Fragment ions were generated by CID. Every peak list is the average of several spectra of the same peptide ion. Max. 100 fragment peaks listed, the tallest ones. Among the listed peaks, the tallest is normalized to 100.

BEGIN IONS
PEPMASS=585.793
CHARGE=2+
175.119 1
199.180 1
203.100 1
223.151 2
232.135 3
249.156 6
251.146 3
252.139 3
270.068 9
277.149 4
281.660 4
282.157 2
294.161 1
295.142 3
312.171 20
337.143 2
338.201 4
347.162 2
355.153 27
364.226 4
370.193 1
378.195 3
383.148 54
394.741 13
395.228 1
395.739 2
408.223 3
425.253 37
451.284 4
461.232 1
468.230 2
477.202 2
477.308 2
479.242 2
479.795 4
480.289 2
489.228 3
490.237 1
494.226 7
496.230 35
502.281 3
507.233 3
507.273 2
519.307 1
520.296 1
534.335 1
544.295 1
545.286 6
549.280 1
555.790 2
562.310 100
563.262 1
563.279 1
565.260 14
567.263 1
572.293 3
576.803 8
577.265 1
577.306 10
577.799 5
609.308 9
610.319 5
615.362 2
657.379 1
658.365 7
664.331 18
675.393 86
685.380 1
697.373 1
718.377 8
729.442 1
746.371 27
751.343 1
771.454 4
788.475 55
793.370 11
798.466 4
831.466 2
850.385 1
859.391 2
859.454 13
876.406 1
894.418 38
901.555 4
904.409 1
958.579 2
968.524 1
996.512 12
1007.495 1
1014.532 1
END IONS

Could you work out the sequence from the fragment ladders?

The precursor's neutral mass is 1169.571 Da, given m/z 585.793 and charge 2+.

Series: y; read from: C-terminus; start: water plus a proton (19.018):
y1 175.119: +156.101 = R
y2 232.135: +57.016 = G
y3 347.162: +115.027 = D
y4 494.226: +147.064 = F
y5 565.260: +71.034 = A
y6 664.331: +99.071 = V
y7 793.370: +129.039 = E
y8 894.418: +101.048 = T
y9 1007.495: +113.077 = L/I
What remains between the final y ion and the whole peptide (MH+)? 163.08 = Y

b ions read from the N-terminal end; the starting point is a proton (1.007):
b2 277.149: +276.142 = a mass that would fit L/I + Y
b3 378.195: +101.046 = T
b4 507.233: +129.038 = E

Spectrum assigned to YITEVAFDGR (calc. 1169.572 Da). These steps cannot tell L from I.

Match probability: 99%
Peak assignments: 175.119: y1 | 232.135: y2 | 249.156: a2 | 277.149: b2 | 347.162: y3 | 378.195: b3 | 477.202: y4-NH3 | 479.242: a4 | 489.228: b4-H2O | 490.237: b4-H2O M+1 | 494.226: y4 | 507.233: b4 | 565.260: y5 | 577.265: precursor-NH3++ | 664.331: y6 | 793.370: y7 | 876.406: y8-H2O | 894.418: y8 | 1007.495: y9